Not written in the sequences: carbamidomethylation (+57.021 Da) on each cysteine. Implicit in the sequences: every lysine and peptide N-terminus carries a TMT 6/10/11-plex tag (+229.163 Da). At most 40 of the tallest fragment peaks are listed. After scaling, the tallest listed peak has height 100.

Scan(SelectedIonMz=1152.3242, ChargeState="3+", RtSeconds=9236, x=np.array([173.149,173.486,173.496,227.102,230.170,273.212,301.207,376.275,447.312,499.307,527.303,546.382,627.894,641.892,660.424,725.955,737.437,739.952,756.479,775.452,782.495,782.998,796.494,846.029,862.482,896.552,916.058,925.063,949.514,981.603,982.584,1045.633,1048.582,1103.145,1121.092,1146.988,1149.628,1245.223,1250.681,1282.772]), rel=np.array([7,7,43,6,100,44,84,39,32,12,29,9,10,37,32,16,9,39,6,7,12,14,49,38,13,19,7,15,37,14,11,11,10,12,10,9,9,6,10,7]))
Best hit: APEPISTKPVIVTGLQDTTVSSDNVAK
Confidence: 0.99
Runners-up: none close
Modified residues: only the fixed ones
Elemental formula: C144[13C]12H263N34[15N]3O49
Monoisotopic mass: 3453.9539 Da
Bonds covered: 21 of 26
Neutral mass: 3453.951 Da
Residues the ladder does not order: P2-E3, P4-I5, S6-K8, P9-V10
Annotation: 376.275 (y1), 447.312 (y2), 546.382 (y3), 660.424 (y4), 775.452 (y5), 862.482 (y6), 949.514 (y7), 1048.582 (y8), 1149.628 (y9), 1250.681 (y10), 301.207 (b1), 527.303 (b3), 737.437 (b5), 1282.772 (b8), 641.892 (b8^2), 739.952 (b10^2), 796.494 (b11^2), 846.029 (b12^2), 896.552 (b13^2), 925.063 (b14^2), 981.603 (b15^2), 1045.633 (b16^2), 1103.145 (b17^2), 916.058 (b14-18^2), 1245.223 (b20-17^2), 273.212 (a1), 499.307 (a3), 227.102 (int(PE)), 756.479 (int(PISTK)), 230.170 (whole tag)

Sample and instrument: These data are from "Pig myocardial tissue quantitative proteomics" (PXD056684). Organism of origin: Sus scrofa domesticus. Recorded for this sample: strain: Large White; material: myocardial tissue. Digested with trypsin. The peptide ions were fragmented by HCD; the mass spectrometer was Orbitrap Fusion.